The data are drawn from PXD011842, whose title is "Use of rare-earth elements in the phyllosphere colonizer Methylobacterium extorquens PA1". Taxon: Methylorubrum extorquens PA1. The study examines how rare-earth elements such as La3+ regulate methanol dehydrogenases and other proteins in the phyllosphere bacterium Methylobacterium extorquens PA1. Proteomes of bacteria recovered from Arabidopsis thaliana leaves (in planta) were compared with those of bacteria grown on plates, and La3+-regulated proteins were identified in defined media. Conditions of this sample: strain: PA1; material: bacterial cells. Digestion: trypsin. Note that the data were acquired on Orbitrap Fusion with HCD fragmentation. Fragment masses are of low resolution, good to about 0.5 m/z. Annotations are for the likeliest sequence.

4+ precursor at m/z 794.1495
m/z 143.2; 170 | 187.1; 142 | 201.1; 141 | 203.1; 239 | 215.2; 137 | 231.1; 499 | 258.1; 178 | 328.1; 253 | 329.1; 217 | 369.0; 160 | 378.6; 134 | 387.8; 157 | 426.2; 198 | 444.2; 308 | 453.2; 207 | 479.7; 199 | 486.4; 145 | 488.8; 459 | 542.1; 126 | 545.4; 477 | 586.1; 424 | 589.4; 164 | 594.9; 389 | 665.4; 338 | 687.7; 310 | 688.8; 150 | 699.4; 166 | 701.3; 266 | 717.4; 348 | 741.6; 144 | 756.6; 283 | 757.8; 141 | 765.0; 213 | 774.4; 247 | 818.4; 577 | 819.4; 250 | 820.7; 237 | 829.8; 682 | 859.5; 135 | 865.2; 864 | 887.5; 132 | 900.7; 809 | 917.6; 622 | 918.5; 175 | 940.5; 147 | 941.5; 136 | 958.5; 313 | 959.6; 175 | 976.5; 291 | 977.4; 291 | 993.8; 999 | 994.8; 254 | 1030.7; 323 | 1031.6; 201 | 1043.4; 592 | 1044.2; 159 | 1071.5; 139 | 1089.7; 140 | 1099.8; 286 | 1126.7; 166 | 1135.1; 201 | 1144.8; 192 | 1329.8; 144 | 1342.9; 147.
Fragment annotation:
y(4) 426.2
y(5) 589.4
y(7) 717.4
y(8) 818.4
y(9) 917.6
y(10) 1030.7
y(13) 1329.8
y(13)++ 665.4
y(15)++ 765.0
y(16)++ 829.8
y(17)++ 865.2
y(18)++ 900.7
y(20)++ 993.8
y(21)++ 1043.4
y(22)++ 1099.8
y(23)++ 1135.1
b(2) 231.1
b(11) 976.5
b(11)++ 488.8
b(12) 1089.7
b(12)++ 545.4
y(2)-NH3 215.2
y(7)-H2O 699.4
b(9)-H2O 774.4
b(12)-H2O 1071.5
b(13)++ or y(18)-H2O+++ 594.9
b(10)-H2O or b(19)++ 887.5
b(21)++ or b(11)-H2O 958.5
y(8) 13C 819.4
y(9) 13C 918.5
y(10) 13C 1031.6
Candidate: TETGGSATSLALVDAAAEQAADLIVTGAYGHGR
Conf.: very strong, 99%
Modified residues: none | Formula: C134H217N39O50 | Monoisotopic mass: 3172.5636 Da | Intensity explained: 64% | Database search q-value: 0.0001 | Observed mass: 3172.569 Da